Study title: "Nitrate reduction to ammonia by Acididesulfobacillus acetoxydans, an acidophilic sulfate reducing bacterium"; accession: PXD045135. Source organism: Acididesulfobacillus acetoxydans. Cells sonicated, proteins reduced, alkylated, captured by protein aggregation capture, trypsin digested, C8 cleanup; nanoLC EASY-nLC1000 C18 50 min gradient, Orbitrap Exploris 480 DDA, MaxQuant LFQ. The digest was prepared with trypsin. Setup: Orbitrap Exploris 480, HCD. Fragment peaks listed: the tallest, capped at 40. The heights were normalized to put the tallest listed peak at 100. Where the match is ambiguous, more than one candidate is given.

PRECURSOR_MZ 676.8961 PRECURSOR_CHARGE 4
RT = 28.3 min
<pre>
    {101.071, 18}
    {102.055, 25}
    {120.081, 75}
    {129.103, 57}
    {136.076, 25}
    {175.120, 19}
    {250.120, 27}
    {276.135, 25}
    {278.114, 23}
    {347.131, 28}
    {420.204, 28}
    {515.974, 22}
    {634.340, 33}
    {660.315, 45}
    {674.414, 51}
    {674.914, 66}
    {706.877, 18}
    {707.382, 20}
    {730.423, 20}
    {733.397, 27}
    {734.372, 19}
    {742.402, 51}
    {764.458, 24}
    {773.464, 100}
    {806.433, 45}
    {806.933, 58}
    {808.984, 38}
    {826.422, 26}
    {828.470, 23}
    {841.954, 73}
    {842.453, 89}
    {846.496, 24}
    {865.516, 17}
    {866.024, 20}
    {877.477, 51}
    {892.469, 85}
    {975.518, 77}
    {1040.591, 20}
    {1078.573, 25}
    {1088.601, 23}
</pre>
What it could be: {"KIFSQELEIAPTPLHNKGTVLQLK": 0.60}
Precursor neutral mass: 2703.555 Da
Peak assignments: immonium Q at 101.07; immonium E at 102.06; immonium F at 120.08; y1-H2O at 129.10; y14^3 at 515.97; y12^2 at 674.41; y12^2+i at 674.91; b6 at 733.40; y14-H2O^2 at 764.46; y14^2 at 773.46; y15^2 at 808.98; b7-H2O at 828.47; y16^2 at 865.52; y16^2+i at 866.02; b8 at 975.52; b9 at 1088.60